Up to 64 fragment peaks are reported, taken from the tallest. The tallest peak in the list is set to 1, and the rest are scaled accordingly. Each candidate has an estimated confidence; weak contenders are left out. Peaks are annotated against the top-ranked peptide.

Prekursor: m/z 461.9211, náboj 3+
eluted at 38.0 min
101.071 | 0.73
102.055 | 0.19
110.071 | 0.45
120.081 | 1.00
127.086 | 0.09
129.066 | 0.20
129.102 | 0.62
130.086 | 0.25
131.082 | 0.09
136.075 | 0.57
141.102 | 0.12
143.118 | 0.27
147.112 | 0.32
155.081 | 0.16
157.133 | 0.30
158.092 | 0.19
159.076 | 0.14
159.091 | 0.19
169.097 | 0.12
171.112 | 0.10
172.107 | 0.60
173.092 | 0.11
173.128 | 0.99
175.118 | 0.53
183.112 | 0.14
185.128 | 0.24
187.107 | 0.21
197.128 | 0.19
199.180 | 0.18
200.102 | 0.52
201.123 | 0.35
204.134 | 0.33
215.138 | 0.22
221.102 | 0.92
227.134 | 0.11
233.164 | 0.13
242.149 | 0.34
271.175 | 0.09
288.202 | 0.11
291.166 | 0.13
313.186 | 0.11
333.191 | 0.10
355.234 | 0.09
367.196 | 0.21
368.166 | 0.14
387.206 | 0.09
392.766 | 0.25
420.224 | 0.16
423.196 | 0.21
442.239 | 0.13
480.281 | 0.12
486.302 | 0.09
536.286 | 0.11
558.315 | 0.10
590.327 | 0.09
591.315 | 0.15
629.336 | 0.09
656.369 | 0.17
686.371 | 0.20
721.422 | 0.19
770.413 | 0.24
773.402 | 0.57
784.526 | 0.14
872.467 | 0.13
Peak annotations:
101.071,a1
110.071,immonium H
120.081,immonium F
129.066,b1
158.092,y1-NH3
172.107,a2
175.118,y1
200.102,b2
242.149,int IAG
313.186,b3
387.206,y7^2+
536.286,y11^2+
558.315,y4
686.371,y6
773.402,y7
872.467,y8
Candidate sequences:
1. [Carbamidomethyl]-AAIAGAVSGAFHVR 0.85
PTMs: carbamidomethylation on the N-terminus | Monoisotopic mass: 1382.7419 Da | Error: -0.3 ppm | Intensity explained: 36% | Bonds covered: 8 of 13 | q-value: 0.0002 | Protein: fructose-bisphosphate aldolase (FbaC2, Q84X64) | Location: 137-150 | Taxon: Phaeodactylum tricornutum

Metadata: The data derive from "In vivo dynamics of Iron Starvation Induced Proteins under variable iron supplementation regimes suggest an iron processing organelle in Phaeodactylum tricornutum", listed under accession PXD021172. The analysed material came from Phaeodactylum tricornutum. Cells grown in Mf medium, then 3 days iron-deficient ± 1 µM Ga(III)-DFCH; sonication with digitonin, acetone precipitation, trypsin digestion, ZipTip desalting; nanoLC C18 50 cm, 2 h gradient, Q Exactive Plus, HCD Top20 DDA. The sample: material: cells. Proteolysis: trypsin. Instrument used: Q Exactive Plus.